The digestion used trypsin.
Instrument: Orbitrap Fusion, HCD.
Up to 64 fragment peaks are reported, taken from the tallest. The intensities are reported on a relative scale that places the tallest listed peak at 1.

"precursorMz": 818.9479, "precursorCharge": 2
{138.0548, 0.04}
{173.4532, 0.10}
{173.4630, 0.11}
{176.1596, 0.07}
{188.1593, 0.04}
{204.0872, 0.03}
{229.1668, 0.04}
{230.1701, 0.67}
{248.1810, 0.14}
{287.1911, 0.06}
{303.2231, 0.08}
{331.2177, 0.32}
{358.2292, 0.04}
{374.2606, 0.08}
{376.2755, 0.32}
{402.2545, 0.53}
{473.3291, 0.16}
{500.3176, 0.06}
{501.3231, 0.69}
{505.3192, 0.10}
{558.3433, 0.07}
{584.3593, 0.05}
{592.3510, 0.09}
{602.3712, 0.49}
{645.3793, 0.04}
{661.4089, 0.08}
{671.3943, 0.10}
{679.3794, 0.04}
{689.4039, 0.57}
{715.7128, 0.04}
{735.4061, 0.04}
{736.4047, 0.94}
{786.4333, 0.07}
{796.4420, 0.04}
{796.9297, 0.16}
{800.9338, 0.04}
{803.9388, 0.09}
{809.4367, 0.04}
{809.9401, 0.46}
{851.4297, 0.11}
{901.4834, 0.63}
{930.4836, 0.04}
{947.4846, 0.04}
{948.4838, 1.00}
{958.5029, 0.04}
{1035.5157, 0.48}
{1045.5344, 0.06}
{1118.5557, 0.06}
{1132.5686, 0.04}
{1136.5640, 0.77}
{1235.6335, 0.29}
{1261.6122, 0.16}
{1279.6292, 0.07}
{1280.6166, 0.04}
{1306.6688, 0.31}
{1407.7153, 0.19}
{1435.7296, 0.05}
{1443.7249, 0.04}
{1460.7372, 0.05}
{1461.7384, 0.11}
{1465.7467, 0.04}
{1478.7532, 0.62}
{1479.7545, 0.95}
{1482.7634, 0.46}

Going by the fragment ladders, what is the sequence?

The precursor appears at m/z 818.9479 with charge 2+; its neutral mass is 1635.881 Da.

y ladder (C-terminus first), start = water + proton (19.018):
y1 376.2755: +357.2577 = K(+229.16)
y2 505.3192: +129.0437 = E
y3 592.3510: +87.0318 = S
y4 679.3794: +87.0284 = S
y5 736.4047: +57.0253 = G
y6 851.4297: +115.0250 = D
y7 948.4838: +97.0541 = P
y8 1035.5157: +87.0319 = S
y9 1136.5640: +101.0483 = T
y10 1235.6335: +99.0695 = V
y11 1306.6688: +71.0353 = A
The last y ion falls 330.22 short of MH+, which corresponds to T with the terminal +229.16

For the b series, read from the N-terminus and start from a proton (1.007):
b1 331.2177: +330.2104 = T with the terminal +229.16
b2 402.2545: +71.0368 = A
b3 501.3231: +99.0686 = V
b4 602.3712: +101.0481 = T
b5 689.4039: +87.0327 = S
b7 901.4834: +212.0795 = a mass that would fit D + P
b8 958.5029: +57.0195 = G
b9 1045.5344: +87.0315 = S
b10 1132.5686: +87.0342 = S
b11 1261.6122: +129.0436 = E
Taking water and the last b ion from MH+ leaves 357.27 = K(+229.16)

The matched peptide reads (tmt)-TAVTSPDGSSEK(tmt) and has a calculated mass of 1635.872 Da.

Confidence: 0.99
Labelled peaks:
948.48  y7
736.40  y5
1136.56  y9
501.32  b3
230.17  whole tag
901.48  b7
689.40  b5
402.25  b2
602.37  b4
1035.52  y8
809.94  parent-H2O 2+
331.22  b1
376.28  y1
1306.67  y11
1235.63  y10
1261.61  b11
473.33  a3
851.43  y6
505.32  y2
671.39  b5-H2O
592.35  y3
374.26  a2
303.22  a1
661.41  a5
1118.56  y9-H2O
1045.53  b9
584.36  b4-H2O
679.38  y4
958.50  b8
1132.57  b10